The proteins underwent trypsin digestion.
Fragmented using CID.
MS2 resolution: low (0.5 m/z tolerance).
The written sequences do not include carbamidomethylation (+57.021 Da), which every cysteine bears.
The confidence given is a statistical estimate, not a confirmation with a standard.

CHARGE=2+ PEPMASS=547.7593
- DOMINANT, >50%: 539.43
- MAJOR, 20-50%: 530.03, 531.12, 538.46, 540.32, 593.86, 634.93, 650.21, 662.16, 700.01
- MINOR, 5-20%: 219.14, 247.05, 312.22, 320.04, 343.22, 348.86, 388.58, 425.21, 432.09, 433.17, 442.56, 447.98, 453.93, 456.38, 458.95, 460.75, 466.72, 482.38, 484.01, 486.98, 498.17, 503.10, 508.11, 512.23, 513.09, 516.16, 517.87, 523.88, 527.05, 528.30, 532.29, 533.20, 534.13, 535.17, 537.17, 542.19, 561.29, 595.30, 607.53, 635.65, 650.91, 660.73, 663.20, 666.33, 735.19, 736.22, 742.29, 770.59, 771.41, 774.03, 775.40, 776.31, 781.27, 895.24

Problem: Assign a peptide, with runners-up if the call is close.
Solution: DGFLTEEQR
Confidence: 0.95
Also possible: none close

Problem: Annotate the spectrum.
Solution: {"y3": 432.09, "y4": 561.29, "y5": 662.16, "y6": 775.40, "b3": 320.04, "b4": 433.17, "b5": 534.13, "b5-H2O": 516.16}

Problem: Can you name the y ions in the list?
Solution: y3, y4, y5 and y6.